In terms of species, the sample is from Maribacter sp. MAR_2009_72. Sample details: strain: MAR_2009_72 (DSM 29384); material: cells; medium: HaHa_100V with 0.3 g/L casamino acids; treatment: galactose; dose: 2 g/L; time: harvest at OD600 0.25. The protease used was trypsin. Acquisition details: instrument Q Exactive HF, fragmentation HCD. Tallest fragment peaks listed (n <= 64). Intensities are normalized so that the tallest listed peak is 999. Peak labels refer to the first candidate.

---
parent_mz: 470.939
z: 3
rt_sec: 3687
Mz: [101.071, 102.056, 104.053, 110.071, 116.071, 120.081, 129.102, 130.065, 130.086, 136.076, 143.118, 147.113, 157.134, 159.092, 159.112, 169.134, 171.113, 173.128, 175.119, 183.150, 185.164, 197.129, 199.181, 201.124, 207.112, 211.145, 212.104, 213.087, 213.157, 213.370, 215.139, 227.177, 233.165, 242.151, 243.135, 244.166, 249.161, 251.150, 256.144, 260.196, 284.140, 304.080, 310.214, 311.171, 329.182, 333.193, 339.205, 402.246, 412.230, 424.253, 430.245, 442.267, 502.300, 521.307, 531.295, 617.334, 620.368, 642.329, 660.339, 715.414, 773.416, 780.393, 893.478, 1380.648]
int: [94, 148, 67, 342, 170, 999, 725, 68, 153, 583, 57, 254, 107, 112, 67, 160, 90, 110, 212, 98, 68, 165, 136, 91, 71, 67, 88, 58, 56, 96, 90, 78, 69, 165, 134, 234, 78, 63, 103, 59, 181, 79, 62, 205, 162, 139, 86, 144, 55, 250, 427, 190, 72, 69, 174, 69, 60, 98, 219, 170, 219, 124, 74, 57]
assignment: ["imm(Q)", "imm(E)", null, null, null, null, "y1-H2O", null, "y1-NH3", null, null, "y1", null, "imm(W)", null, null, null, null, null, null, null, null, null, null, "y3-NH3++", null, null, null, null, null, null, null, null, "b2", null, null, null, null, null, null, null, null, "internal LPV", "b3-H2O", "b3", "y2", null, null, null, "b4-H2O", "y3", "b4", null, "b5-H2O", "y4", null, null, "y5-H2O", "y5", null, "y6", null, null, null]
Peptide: IQSLPVIETPWK, probability 99%
Bond coverage: 9 of 11; Order not fixed by the main ion series: I1-Q2, P5-V6